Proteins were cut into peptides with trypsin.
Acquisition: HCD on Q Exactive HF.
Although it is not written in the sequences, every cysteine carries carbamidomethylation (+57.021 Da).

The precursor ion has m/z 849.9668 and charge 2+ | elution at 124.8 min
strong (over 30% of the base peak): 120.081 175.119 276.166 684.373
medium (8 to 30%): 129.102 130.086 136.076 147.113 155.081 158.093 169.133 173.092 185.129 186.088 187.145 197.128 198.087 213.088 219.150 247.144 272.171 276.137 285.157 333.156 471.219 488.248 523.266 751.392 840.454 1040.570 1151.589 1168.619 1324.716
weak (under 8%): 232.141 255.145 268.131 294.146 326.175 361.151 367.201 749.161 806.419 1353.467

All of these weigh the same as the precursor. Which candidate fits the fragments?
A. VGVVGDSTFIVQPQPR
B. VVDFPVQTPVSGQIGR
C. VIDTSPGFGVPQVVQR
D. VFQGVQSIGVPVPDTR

Result: D, VFQGVQSIGVPVPDTR.

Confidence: 99%
Peak assignments:
120.08,imm. F
158.09,y_1-NH3
169.13,int VP-CO
175.12,y_1
186.09,int QG
197.13,int VP
213.09,int PD
219.15,a_2
247.14,b_2
276.17,y_2
285.16,int QGV
333.16,int FQG
471.22,y_4-NH3
488.25,y_4
684.37,y_6
840.45,y_8
1040.57,y_10
1151.59,y_11-NH3
1168.62,y_11
1324.72,y_13